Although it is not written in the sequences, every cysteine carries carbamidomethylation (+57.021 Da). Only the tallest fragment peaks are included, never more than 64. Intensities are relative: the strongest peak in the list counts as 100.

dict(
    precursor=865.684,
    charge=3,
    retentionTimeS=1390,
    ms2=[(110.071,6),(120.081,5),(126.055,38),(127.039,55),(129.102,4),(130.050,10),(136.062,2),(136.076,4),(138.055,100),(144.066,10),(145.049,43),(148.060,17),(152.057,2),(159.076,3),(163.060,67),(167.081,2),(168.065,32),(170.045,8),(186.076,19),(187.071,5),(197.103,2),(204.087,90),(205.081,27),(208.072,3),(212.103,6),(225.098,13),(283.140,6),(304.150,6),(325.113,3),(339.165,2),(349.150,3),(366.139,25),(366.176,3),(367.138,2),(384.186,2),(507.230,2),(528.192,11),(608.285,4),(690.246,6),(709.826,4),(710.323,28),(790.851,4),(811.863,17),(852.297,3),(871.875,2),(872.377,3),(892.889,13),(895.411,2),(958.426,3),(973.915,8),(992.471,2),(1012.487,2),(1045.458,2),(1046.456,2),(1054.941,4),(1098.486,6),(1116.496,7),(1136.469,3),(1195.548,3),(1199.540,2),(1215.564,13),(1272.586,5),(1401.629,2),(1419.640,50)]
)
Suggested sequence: SHPN(+1378.48)ATFSAVGE (prob. 90%)
PTMs: an N-glycan of composition HexNAc2Hex6 on N4; Formula: C104H163N17O59; Bond coverage: 7 of 11; Precursor neutral mass: 2594.030 Da; Order not shown by the fragments: S1-H2, N4-A5, F7-A9
Peak annotations: 138.055 HexNAc fragment oxonium; 204.087 HexNAc oxonium; 1419.640 Y1; 168.065 HexNAc-2H2O oxonium; 710.323 y_7; 205.081 y_2; 366.139 HexHexNAc oxonium; 186.076 HexNAc-H2O oxonium; 811.863 Y2 2+; 148.060 y_1; 892.889 Y3 2+; 225.098 b_2; 528.192 Hex2HexNAc oxonium; 144.066 HexNAc fragment oxonium; 130.050 y_1-H2O; 973.915 Y4 2+; 110.071 immonium H; 283.140 internal-PNA; 212.103 internal-PN; 304.150 y_3; 187.071 y_2-H2O; 120.081 immonium F; 1054.941 Y5 2+; 608.285 b_6; 159.076 internal-SA; 992.471 y_10; 1012.487 b_10; 197.103 a_2; 507.230 b_5; 384.186 internal-PNAT; 895.411 y_9

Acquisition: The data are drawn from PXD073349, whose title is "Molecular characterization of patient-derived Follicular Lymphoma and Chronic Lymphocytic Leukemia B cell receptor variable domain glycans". Source organism: Homo sapiens. Conditions of this sample: material: B cell receptor immunoglobulin (gel band); isotype: IgM. The proteins underwent Glu-C digestion. The experiment used Orbitrap Exploris 480 as its mass spectrometer.